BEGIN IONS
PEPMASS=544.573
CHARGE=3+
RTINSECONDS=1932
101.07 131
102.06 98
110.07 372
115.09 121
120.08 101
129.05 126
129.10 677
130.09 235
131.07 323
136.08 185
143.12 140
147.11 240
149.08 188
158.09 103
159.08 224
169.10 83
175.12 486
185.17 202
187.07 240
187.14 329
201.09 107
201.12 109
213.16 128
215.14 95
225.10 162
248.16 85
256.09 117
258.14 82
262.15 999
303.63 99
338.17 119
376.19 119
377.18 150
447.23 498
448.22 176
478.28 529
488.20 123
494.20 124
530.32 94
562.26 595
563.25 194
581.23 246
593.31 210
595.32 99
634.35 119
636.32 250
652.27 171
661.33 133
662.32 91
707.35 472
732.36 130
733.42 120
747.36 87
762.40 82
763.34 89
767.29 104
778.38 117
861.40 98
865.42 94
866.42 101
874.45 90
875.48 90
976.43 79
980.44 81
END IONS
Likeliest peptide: HSGPN(deam)SADSANDGFVR
How sure: 95%
Bond coverage: 10 of 15 | Protein match: Heterogeneous nuclear ribonucleoprotein F (HNRNPF, P52597) | Residues: 99-114 | Species: Homo sapiens | Neutral mass: 1630.697 Da | Order not fixed by the main ion series: H1-S2, G3-N5, G13-V15
Interpreted peaks:
mz,ion
110.07,immonium H
120.08,immonium F
158.09,y1-NH3
175.12,y1
225.10,b2
478.28,y4
494.20,b5
581.23,b6
593.31,y5
652.27,b7
707.35,y6
767.29,b8
778.38,y7
865.42,y8
866.42,y8 isotope
980.44,y9

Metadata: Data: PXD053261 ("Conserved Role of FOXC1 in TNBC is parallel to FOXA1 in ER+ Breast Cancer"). The material is from Homo sapiens. The sample: strain: BT-549; material: cells (chromatin lysate); health: triple-negative breast cancer; medium: RPMI 1640 with 10% FBS; treatment: anti-FOXC1 pull-down; extract: RIME immunoprecipitation, on-bead tryptic digest. Proteolytic enzyme: trypsin. Acquisition: HCD on Q Exactive HF.